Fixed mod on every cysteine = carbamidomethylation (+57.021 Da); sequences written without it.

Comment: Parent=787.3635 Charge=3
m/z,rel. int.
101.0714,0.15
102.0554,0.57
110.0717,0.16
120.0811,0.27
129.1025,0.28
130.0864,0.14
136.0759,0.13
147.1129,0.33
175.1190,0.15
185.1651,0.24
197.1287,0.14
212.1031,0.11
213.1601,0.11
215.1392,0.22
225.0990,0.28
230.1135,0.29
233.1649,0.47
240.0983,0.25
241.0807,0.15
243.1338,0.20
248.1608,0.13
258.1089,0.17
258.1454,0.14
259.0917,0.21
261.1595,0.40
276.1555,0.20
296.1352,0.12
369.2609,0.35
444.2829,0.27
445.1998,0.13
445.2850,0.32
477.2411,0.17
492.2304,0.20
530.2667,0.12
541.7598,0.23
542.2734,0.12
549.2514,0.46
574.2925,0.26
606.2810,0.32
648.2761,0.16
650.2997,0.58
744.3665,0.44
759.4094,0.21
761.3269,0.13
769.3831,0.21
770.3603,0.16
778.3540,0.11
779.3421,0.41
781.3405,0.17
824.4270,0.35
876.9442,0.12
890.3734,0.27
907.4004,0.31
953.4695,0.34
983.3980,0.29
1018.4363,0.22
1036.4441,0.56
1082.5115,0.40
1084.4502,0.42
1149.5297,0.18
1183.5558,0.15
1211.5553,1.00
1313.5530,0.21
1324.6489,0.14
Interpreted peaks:
147.1129  y1 +K
276.1555  y2 +E
492.2304  y4 +SE
549.2514  y5 +G
650.2997  y6 +T
779.3421  y7 +E
907.4004  y8 +Q
1036.4441  y9 +E
1149.5297  y10 +I
213.1601  b2 +VI
369.2609  b3 +R
824.4270  b7
953.4695  b8 +E
477.2411  b8 2+
1082.5115  b9 +E
541.7598  b9 2+
1211.5553  b10 +E
606.2810  b10 2+
1324.6489  b11 +I
129.1025  y1-H2O
130.0864  y1-NH3
258.1454  y2-H2O
761.3269  y7-H2O
890.3734  y8-NH3
445.1998  y8-H2O 2+
1018.4363  y9-H2O
185.1651  a2
1183.5558  a10
215.1392  int. EI-CO
230.1135  int. EQ-CO
240.0983  int. EQ-H2O
241.0807  int. EE-H2O
243.1338  int. EI
258.1089  int. EQ
259.0917  int. EE
101.0714  imm(Q)
102.0554  imm(E)
Best match: VIRPENDEEEIEQETGSEEK 99%
Monoisotopic mass: 2359.0663 Da; Error: +1.0 ppm; Intensity explained: 64%; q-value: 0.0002; Protein match: Single-stranded nucleic acid-binding protein (SBP1, P10080); Location: 273-292; Neutral mass: 2359.069 Da; Cleavage: one end was not made by the enzyme; Order taken from the database: V1-I2, P4-D7, S17-E18

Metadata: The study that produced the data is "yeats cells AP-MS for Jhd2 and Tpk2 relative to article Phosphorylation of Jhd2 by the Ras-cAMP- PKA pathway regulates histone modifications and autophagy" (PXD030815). Taxonomy: Saccharomyces cerevisiae. Enzyme used for proteolysis: trypsin. Spectra were recorded on Q Exactive HF using HCD fragmentation.